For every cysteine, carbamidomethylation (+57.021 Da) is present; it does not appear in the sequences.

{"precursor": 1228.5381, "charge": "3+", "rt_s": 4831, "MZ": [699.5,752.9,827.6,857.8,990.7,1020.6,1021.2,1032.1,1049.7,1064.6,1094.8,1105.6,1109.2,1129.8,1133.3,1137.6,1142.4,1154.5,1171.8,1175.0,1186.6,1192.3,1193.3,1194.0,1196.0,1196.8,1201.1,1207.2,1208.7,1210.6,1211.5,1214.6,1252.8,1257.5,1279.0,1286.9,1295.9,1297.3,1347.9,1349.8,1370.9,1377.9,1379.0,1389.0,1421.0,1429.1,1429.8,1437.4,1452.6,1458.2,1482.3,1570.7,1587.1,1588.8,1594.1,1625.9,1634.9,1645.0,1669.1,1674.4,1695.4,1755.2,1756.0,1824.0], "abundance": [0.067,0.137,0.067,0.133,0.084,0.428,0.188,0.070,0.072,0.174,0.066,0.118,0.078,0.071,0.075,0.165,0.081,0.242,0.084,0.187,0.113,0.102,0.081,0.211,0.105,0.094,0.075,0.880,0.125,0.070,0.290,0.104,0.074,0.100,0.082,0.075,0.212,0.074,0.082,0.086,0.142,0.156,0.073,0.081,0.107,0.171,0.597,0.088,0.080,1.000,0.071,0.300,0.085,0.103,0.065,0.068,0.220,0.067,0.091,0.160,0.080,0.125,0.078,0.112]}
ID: GSQGSQGPAGPP(ox)GP(ox)P(ox)GPP(ox)GPP(ox)GVSGGGYDFGFEGDFYR [less likely] or GSQGSQGPAGP(ox)P(ox)GPP(ox)GPP(ox)GPP(ox)GVSGGGYDFGFEGDFYR [less likely]
The doubt is over which residue is modified.
Observed mass: 3682.592 Da
Identified fragments under the best match: 990.7: y8+; 1137.6: y9+; 1252.8: y10+; 1020.6: y19++; 1105.6: y21++; 1154.5: y22++; 1295.9: y25++; 1429.1: y28++; 699.5: b8+; 827.6: b10+; 1094.8: b13+; 1645.0: b19+; 1347.9: b30++; 1755.2: b37++; 1349.8: a16+

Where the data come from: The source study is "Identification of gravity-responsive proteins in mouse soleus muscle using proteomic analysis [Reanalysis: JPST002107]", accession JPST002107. The sample under study is from Mus musculus. enzyme=trypsin. Instrument | LTQ Orbitrap Elite. Fragment tolerance: 0.5 m/z.